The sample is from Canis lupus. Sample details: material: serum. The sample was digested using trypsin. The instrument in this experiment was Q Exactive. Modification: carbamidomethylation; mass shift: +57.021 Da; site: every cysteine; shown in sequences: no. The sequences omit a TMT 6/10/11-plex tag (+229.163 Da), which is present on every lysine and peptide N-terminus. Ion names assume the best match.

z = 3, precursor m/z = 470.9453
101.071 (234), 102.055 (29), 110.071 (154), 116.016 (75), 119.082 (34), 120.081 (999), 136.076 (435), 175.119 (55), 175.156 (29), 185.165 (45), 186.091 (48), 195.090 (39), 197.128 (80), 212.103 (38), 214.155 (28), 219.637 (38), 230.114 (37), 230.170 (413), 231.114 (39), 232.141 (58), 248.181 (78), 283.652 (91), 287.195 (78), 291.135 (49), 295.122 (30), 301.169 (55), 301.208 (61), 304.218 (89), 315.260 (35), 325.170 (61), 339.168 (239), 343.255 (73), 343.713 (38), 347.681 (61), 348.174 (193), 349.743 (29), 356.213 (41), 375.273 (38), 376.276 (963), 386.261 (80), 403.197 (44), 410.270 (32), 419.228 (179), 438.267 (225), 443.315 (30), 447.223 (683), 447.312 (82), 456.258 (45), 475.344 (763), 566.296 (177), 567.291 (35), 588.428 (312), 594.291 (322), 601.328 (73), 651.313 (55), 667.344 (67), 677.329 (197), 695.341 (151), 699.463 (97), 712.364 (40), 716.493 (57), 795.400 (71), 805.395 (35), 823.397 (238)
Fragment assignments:
* 376.276 = y1
* 475.344 = y2
* 588.428 = y3
* 716.493 = y4
* 287.195 = b1
* 447.223 = b2
* 594.291 = b3
* 695.341 = b4
* 823.397 = b5
* 699.463 = y4-17
* 677.329 = b4-18
* 805.395 = b5-18
* 419.228 = a2
* 566.296 = a3
* 667.344 = a4
* 795.400 = a5
* 212.103 = int(TQ-18)
* 230.114 = int(TQ)
* 101.071 = Q immonium
* 120.081 = F immonium
* 230.170 = cleaved tag
Best candidate: GCFTQLVK (99%)
Molecular formula: C58[13C]8H109N13[15N]2O16S | Share of listed intensity explained: 66% | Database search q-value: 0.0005 | Observed mass: 1409.814 Da